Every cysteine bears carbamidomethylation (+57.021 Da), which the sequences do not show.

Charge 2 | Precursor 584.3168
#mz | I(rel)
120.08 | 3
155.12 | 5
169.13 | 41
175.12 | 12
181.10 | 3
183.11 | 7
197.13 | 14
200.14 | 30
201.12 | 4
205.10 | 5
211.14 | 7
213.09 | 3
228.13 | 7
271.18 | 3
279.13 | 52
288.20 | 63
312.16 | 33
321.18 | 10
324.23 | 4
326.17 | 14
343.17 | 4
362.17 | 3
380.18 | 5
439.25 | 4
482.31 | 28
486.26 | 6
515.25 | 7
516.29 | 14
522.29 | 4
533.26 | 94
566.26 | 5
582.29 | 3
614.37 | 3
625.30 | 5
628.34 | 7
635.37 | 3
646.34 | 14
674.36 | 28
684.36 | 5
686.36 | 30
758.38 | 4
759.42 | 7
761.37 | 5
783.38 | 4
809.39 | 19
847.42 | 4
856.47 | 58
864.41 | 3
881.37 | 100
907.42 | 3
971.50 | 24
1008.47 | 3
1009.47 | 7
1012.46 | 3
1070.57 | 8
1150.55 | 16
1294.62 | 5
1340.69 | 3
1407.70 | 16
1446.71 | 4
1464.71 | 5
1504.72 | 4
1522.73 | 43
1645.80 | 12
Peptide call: PVDPLIPDSSK
Estimated confidence: very high
Could also be: none close
Calculated mass: 1166.6183 Da
Precursor error: +0.6 ppm
Share of listed intensity explained: 35%
Bond coverage: 7 of 10
Protein match: Uncharacterized protein (g.17160, A0A1B6FQJ2)
Measured neutral mass: 1166.619 Da
What each peak is:
169.13: a2
197.13: b2
312.16: b3
321.18: y3
324.23: int PLI
326.17: int DPL
439.25: int DPLI
515.25: y5-H2O
522.29: b5
533.26: y5
635.37: b6
646.34: y6
759.42: y7
856.47: y8
971.50: y9
1070.57: y10

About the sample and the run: Experimental condition: organism: Cuerna striata; material: spermatostyles (pooled from several males); extract: SDS-PAGE gel slice, in-gel tryptic digest; fraction: gel slice 3. Proteins were digested with trypsin. Data were collected on Orbitrap Fusion Lumos.